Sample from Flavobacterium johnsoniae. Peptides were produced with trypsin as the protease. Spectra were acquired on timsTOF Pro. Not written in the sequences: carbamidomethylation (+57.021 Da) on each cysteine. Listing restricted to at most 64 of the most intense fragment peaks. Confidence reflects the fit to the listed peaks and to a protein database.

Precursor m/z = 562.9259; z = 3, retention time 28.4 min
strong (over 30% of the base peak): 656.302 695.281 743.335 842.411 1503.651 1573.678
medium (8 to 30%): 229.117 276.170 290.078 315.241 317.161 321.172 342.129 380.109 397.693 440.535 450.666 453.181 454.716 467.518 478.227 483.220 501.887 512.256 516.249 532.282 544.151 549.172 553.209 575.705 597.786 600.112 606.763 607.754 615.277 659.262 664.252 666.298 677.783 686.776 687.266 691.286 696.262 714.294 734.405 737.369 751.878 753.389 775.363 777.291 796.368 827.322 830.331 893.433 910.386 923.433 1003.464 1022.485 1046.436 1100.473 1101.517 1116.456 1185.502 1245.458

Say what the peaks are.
{"y6": 656.302, "y7 +S": 743.335, "y8 +V": 842.411, "y10 +EE": 1100.473, "y11^2 +E": 615.277, "y12^2 +C": 695.281, "y14 +AI": 1573.678, "y11-NH3^2": 606.763, "y12-NH3^2": 686.776}

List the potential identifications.
IAICEEEVSHEDAGK (secure, 99%)